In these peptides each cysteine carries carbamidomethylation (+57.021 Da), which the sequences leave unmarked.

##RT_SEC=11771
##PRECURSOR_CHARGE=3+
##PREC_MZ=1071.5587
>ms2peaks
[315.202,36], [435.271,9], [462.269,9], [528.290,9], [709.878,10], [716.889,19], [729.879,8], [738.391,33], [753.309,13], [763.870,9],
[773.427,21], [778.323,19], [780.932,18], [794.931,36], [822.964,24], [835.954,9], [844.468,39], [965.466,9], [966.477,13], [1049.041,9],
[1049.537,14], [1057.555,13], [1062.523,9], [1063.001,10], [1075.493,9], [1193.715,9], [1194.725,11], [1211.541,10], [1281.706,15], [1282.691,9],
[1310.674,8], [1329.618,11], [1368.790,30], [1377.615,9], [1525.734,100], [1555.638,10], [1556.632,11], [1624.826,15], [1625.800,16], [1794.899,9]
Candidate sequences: {"(carb)-LALHKQFASLEHGIVPVTSDCQYLFPAK": 0.90}
Modifications: carbamylation on the N-terminus | Precursor error: +1.7 ppm | Intensity explained: 53% | Protein's organism: Homo sapiens | Precursor neutral mass: 3211.654 Da | Residues the ladder does not order: L1-E11, P16-V17, T18-L24, P26-K28
Assignments:
315.202: y3+
462.269: y4+
709.878: b12++
729.879: b13-NH3++
738.391: b13++
794.931: b14++
835.954: b15-NH3++
844.468: b15++
966.477: y17++
1211.541: y10-NH3+
1281.706: b11+
1310.674: b23-H2O++
1329.618: y11+
1525.734: y13+
1624.826: y14+
1794.899: y16+

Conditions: In terms of species, the sample is from Homo sapiens. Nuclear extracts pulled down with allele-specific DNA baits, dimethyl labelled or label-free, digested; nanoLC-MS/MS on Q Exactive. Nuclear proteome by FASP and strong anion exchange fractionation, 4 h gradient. Recorded for this sample: strain: LoVo. The peptides come from proteins digested with trypsin. The spectra were recorded with HCD fragmentation.